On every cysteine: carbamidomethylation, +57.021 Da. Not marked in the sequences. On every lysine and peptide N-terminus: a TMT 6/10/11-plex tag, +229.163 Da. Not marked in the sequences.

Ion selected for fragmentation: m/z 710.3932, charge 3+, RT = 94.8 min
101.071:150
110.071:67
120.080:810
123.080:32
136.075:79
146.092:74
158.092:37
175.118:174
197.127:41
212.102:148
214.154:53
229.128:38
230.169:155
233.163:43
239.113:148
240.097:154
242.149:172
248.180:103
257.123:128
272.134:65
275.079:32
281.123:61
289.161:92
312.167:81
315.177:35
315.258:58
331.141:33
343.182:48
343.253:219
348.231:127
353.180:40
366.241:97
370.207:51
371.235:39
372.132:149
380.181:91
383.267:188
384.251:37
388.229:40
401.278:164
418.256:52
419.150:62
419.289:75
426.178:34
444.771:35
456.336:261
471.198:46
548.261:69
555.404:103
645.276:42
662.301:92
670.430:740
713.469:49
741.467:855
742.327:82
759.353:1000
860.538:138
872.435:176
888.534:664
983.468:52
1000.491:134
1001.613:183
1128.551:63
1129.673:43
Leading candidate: LIVDAFLQQLPNCVNR
How sure: secure, 99%
Modifications: only the fixed ones; Chemical formula: C92[13C]4H158N25[15N]O26S; Monoisotopic mass: 2128.1666 Da; Precursor error: -4.1 ppm; Bonds covered: 15 of 15; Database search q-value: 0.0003; From protein: Regulator of nonsense transcripts 2 (Upf2, A2AT37); Residues: 564-579; Organism: Mus musculus; Residues whose order the peaks leave open: none
Ions assigned: y6 at 759.353, b5 at 741.467, F immonium at 120.080, b4 at 670.430, b6 at 888.534, b2 at 456.336, b1 at 343.253, b7 at 1001.613, y7 at 872.435, y1 at 175.118, int(LQ) at 242.149, tag ion at 230.169, Q immonium at 101.071, int(PNC) at 372.132, int(PN) at 212.102, a6 at 860.538, y8 at 1000.491, int(QQ) at 257.123, b3 at 555.404, y5 at 662.301, y2 at 289.161, y6^2 at 380.181, y6-NH3 at 742.327, y4 at 548.261, y2-NH3 at 272.134, y9 at 1128.551, a1 at 315.258, int(LQ-CO) at 214.154, y8-NH3 at 983.468, int(LQQ) at 370.207, a5 at 713.469, int(PNCV) at 471.198, b8 at 1129.673, y5-NH3 at 645.276, y3 at 388.229, int(QQ-CO) at 229.128, y1-NH3 at 158.092, int(NC) at 275.079

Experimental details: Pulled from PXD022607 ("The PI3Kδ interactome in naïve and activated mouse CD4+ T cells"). The sample derives from Mus musculus. Experimental condition: material: CD4+ T cell blasts; extract: streptavidin affinity purification; mixed: p110δ-AviTag vs control pull-down, unstimulated vs TCR-stimulated. The proteins were cleaved with trypsin. The mass spectrometer used was Q Exactive Plus, with HCD as the fragmentation method.